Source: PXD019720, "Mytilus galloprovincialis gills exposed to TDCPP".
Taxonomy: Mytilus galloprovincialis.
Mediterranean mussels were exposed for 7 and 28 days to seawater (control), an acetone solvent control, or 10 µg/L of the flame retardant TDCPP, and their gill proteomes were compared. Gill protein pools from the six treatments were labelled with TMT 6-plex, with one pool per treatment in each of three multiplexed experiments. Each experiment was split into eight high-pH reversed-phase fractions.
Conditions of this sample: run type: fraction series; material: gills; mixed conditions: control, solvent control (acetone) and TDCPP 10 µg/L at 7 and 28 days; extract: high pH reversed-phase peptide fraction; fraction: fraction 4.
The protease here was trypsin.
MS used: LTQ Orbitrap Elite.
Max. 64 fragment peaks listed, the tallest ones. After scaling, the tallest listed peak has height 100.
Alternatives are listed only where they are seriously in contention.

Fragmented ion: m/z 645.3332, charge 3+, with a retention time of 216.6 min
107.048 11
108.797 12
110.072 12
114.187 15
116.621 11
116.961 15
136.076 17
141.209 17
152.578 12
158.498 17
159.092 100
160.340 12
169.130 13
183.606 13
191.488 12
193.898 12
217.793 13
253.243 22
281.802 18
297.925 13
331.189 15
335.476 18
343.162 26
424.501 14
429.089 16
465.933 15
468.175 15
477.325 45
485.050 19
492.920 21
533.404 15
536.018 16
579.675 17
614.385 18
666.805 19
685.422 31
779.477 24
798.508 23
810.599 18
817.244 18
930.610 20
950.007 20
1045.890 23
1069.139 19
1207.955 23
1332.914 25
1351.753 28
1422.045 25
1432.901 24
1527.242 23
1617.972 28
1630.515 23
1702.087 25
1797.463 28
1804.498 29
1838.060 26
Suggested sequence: [Acetyl]-SWDSYIDNLIAHTK[TMT6plex] (0.90)
Elemental formula: C85[13C]4H133N20[15N]O27 | Error: -0.3 ppm | Intensity explained: 23% | Bond coverage: 4 of 13 | Source protein: Profilin (MGAL_10B041021, A0A8B6FT25) | Precursor neutral mass: 1932.978 Da | Stretches of unproven order: S1-L9, T13-K14
Annotation: immonium H = 110.072 | immonium Y = 136.076 | immonium W = 159.092 | int. IDN = 343.162 | y2 = 477.325 | y3 = 614.385 | y4 = 685.422 | y5 = 798.508